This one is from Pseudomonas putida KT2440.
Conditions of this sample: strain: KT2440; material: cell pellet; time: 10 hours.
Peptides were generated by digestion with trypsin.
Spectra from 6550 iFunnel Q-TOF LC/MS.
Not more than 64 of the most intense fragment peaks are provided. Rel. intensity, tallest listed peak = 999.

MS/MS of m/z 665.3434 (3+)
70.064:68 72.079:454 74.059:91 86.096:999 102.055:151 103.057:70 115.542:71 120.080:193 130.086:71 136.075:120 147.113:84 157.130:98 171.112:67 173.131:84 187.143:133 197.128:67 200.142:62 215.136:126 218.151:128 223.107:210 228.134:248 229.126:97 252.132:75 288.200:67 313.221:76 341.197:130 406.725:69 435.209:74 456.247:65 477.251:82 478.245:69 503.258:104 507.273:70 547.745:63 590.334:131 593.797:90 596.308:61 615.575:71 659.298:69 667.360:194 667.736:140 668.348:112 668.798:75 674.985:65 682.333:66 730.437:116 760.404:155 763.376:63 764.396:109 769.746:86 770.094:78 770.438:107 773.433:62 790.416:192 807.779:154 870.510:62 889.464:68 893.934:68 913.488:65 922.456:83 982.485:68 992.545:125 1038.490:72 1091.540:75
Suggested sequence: FNQIGSLTETLEAIQMAK
Est. probability: 90%
Monoisotopic mass: 1993.0190 Da
Precursor error: -5.3 ppm
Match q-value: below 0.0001
Protein match: Enolase (eno, Q88MF9)
Position in protein: 342-359
Protein's organism: Pseudomonas putida
Residues whose order the peaks leave open: F1-I4, G5-L7, T8-T10, E12-A13, Q15-M16
What each peak is: 74.06 = y1^2+, 86.10 = immonium L/I, 102.06 = immonium E, 120.08 = immonium F, 130.09 = y1-NH3, 147.11 = y1, 200.14 = y2-H2O, 218.15 = y2, 477.25 = y4, 503.26 = b4, 590.33 = y5, 760.40 = b7, 790.42 = y7, 1091.54 = b10